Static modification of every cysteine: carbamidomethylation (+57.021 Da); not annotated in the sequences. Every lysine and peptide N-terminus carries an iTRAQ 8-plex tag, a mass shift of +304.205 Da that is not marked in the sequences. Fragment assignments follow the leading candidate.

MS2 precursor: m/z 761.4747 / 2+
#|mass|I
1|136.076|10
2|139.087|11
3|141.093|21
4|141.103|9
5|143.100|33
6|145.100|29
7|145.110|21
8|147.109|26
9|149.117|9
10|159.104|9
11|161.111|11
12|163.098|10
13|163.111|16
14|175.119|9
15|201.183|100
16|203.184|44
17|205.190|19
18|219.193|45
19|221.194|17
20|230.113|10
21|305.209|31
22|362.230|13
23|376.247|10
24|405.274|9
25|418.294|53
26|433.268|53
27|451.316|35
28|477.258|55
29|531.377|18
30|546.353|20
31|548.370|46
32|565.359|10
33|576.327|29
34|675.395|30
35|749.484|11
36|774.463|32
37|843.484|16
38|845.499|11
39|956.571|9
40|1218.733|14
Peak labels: 451.316 (y1 +K), 548.370 (y2 +P), 362.230 (b1 +G), 477.258 (b2 +D), 576.327 (b3 +V), 675.395 (b4 +V), 774.463 (b5 +V), 843.484 (b6-H2O), 956.571 (b7-H2O), 305.209 (intact tag)
Ranking:
- GDVVVSLPK: high, 99%
PTMs: only the fixed ones | Calculated monoisotopic mass: 1520.9388 Da | Intensity explained: 31% | Cleavages seen: 7 of 8 | Protein match: Neuroblast differentiation-associated protein AHNAK (AHNAK, Q09666) | Residues: 3687-3695 | Taxon: Homo sapiens | Observed mass: 1520.935 Da

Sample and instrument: The sample is from Homo sapiens. Sample details: material: uterosacral ligament connective tissue. The proteins had been digested by trypsin. The mass spectrometer was Q Exactive.